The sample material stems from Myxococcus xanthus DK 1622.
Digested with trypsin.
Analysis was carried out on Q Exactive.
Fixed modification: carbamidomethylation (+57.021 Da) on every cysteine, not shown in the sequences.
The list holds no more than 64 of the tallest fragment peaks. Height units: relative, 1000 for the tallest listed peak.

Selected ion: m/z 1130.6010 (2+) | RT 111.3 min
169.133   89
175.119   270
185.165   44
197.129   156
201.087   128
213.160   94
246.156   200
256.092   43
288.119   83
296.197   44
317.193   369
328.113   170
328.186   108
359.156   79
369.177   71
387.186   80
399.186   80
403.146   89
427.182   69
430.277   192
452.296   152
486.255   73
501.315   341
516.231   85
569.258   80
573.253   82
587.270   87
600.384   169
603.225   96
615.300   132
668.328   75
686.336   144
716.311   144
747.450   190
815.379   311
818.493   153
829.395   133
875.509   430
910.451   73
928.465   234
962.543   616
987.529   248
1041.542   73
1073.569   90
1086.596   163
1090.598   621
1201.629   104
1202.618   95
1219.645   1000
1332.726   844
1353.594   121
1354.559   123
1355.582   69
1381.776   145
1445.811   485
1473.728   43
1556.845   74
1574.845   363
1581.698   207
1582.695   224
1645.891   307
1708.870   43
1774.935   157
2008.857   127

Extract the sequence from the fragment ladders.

The precursor ion (m/z 1130.6010, charge 2+) has a neutral mass of 2259.187 Da.

From the C-terminus, the y series, with water plus one proton (19.018) as its origin:
y1 175.119: +156.101 = R
y2 246.156: +71.037 = A
y3 317.193: +71.037 = A
y4 430.277: +113.084 = L/I
y5 501.315: +71.038 = A
y6 600.384: +99.069 = V
y7 747.450: +147.066 = F
y8 818.493: +71.043 = A
y9 875.509: +57.016 = G
y10 962.543: +87.034 = S
y11 1090.598: +128.055 = Q
y12 1219.645: +129.047 = E
y13 1332.726: +113.081 = L/I
y14 1445.811: +113.085 = L/I
y15 1574.845: +129.034 = E
y16 1645.891: +71.046 = A
y17 1774.935: +129.044 = E
Last y -> MH+ (whole peptide): 485.26 = a gap (residues unknown)

b series from the N-terminal end, starting value H+ (1.007):
b2 213.160: +212.153 = possibly L/I + V
b3 328.186: +115.026 = D
b5 486.255: +158.069 = possibly A + S, or G + T
b6 615.300: +129.045 = E
b7 686.336: +71.036 = A
b8 815.379: +129.043 = E
b9 928.465: +113.086 = L/I
b10 1041.542: +113.077 = L/I

Result: [212.153]D[158.069]EAELLEQSGAFVALAAR, incomplete where a mass is shown. Mass does not tell L from I, so L stands for either.

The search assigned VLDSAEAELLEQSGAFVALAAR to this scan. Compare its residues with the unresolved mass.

The gap of 212.153 is VL, calculated 212.152.
The gap of 158.069 is SA, calculated 158.069.
Peptide mass: 2259.175 Da (calculated).

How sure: near certain
Assignments:
- 175.12: y1
- 185.17: a2
- 201.09: internal-AE
- 213.16: b2
- 246.16: y2
- 288.12: internal-SAE
- 317.19: y3
- 328.19: b3
- 359.16: internal-SAEA
- 387.19: internal-LDSA
- 403.15: internal-DSAE
- 430.28: y4
- 486.26: b5
- 501.32: y5
- 600.38: y6
- 615.30: b6
- 668.33: b7-H2O
- 686.34: b7
- 747.45: y7
- 815.38: b8
- 818.49: y8
- 875.51: y9
- 910.45: b9-H2O
- 928.47: b9
- 962.54: y10
- 1041.54: b10
- 1073.57: y11-NH3
- 1090.60: y11
- 1201.63: y12-H2O
- 1202.62: y12-NH3
- 1219.65: y12
- 1332.73: y13
- 1445.81: y14
- 1556.85: y15-H2O
- 1574.85: y15
- 1645.89: y16
- 1774.94: y17